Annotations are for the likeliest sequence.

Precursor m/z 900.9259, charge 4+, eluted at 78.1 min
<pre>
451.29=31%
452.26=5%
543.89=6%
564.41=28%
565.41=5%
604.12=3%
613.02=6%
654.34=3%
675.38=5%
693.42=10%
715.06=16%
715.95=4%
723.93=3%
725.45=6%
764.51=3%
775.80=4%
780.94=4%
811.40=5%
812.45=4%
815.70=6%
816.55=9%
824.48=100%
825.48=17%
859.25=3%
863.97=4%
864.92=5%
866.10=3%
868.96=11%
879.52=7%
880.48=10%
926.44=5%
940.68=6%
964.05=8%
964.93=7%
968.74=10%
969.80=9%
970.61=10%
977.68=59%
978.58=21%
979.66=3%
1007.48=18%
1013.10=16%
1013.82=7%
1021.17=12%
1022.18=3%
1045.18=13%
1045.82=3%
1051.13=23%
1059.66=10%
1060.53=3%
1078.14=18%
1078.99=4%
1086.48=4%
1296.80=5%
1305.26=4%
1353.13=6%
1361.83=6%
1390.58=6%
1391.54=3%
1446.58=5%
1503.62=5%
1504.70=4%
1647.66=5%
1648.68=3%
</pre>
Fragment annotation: 451.29 y1; 452.26 y1+i; 564.41 y2; 565.41 y2+i; 654.34 b3; 675.38 y3-18; 693.42 y3; 725.45 b4; 764.51 y4; 863.97 b13-18^2; 879.52 y5; 880.48 y12^2; 926.44 b6; 968.74 y14-18^2 or b15-18^2; 977.68 y14^2; 1021.17 y15^2; 1059.66 b16^2; 1078.14 y16^2; 1086.48 b7; 1305.26 b20^2; 1361.83 b21^2; 1446.58 b10; 1647.66 b12; 1648.68 b12+i
Best match: [+304.2071]-SDFASNC[+57.0215]C[+57.0215]SINSPPLYC[+57.0215]DSEIDAELK[+304.2071]
Confidence: 99%
Formula: C140[13C]14H240N34[15N]4O54S3 | Error: +0.8 ppm | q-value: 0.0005 | Protein: Vitamin D-binding protein (GC, P02774) | Protein's organism: Homo sapiens | Measured neutral mass: 3599.674 Da

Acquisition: Biological source: Homo sapiens. Experimental condition: material: retina (macular punch inferior to fovea); mixed in multiplex: post-mortem interval 12 h and 18 h, 7 donors; fraction: high pH fraction 22% acetonitrile. Proteolysis: trypsin. Mass spectrometer: Orbitrap Eclipse. Fragmentation method: CID. Expect fragment mass errors of up to 0.5 m/z.